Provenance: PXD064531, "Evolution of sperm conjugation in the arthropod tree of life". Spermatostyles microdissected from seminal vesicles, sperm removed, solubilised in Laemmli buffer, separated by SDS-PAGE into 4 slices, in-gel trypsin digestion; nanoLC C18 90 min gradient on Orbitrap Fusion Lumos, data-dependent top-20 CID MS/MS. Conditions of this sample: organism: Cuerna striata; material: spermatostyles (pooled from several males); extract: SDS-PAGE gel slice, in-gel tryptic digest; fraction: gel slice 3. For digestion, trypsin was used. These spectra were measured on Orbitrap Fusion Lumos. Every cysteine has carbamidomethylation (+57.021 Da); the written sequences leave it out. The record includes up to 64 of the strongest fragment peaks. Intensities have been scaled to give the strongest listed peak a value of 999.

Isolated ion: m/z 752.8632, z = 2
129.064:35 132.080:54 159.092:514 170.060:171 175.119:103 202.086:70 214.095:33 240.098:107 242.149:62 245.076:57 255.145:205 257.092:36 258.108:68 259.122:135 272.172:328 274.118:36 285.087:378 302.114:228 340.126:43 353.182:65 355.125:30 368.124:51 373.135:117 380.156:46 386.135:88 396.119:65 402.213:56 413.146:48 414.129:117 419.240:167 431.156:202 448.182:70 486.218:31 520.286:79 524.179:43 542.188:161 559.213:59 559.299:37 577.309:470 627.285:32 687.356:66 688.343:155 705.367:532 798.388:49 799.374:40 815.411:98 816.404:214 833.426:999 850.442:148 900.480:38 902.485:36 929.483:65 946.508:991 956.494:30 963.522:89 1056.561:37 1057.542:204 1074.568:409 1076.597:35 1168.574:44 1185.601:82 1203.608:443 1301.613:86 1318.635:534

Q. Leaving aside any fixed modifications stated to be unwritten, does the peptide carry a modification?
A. Modifications to report: none.

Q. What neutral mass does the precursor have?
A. Neutral mass: 1503.712 Da; formula: (m/z − 1.00728) × 2.

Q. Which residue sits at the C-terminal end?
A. Arginine, R.

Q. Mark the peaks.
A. {"833.43": "y7", "946.51": "y8", "1318.64": "y11", "705.37": "y6", "159.09": "W immonium", "577.31": "y5", "1203.61": "y10", "1074.57": "y9", "272.17": "y2", "302.11": "b2", "816.40": "y7-NH3", "255.15": "y2-NH3", "1057.54": "y9-NH3", "431.16": "b3", "419.24": "y3", "542.19": "b4-NH3", "688.34": "y6-NH3", "373.14": "internal DEQ", "240.10": "internal EQ-H2O", "175.12": "y1", "815.41": "y7-H2O", "1301.61": "y11-NH3", "1185.60": "y10-H2O", "520.29": "y4", "258.11": "internal EQ", "687.36": "y6-H2O", "929.48": "y8-NH3", "242.15": "internal QL", "559.21": "b4", "245.08": "internal DE", "402.21": "y3-NH3", "413.15": "b3-H2O", "1056.56": "y9-H2O", "559.30": "y5-H2O", "274.12": "a2", "486.22": "internal DEQL", "355.13": "internal DEQ-H2O"}

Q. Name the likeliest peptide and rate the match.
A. WDEQLQQGTFPR (confidence 99%)

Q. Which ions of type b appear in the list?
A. b2, b3 and b4.

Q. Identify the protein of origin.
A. Cytochrome c oxidase subunit (g.17823, A0A1B6GZV4, Cuerna arida), residues 115 to 126.

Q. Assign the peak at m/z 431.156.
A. The peak at m/z 431.156 is assigned to b3, which represents the first 3 residues (WDE), charge 1+.